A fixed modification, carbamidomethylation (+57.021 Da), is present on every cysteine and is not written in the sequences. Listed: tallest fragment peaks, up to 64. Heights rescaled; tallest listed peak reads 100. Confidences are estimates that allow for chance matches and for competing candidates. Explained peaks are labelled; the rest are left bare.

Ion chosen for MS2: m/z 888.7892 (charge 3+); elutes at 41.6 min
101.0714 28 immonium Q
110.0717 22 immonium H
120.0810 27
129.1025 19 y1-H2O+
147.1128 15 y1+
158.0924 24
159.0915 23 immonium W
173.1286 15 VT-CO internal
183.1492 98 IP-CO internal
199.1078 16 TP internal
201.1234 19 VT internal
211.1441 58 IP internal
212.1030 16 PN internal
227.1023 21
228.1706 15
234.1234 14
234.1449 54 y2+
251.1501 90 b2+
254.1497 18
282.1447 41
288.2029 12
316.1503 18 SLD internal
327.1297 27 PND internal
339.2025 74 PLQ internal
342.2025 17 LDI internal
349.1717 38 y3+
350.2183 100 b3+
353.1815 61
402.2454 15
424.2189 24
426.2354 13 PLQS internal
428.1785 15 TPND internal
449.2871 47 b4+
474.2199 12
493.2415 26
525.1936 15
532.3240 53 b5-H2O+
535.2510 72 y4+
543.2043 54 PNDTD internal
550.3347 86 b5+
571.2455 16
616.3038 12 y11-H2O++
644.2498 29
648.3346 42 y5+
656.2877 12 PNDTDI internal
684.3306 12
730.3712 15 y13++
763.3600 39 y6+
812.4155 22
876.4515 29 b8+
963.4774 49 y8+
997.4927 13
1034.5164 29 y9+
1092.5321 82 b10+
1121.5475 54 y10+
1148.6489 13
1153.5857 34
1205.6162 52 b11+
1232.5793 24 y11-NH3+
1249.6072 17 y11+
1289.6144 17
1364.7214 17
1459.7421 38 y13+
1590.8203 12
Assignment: LHVVTPNDTDIPLQSASLDIWDSK (99%)
Modified residues: none; Formula: C118H186N30O40; Monoisotopic mass: 2663.3443 Da; Matched intensity: 76%; Bond coverage: 17 of 23; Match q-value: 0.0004; Measured neutral mass: 2663.346 Da; Order not shown by the fragments: L1-H2, P6-D8, T9-D10, P12-L13, S17-L18

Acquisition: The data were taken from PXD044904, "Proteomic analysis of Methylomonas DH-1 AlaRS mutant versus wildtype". The analysed material came from Methylomonas sp. Conditions of this sample: strain: DH-1; material: cells; medium: nitrate mineral salts medium with 20% methane. The peptides result from digestion with trypsin. Acquisition details: instrument Q Exactive Plus, fragmentation HCD.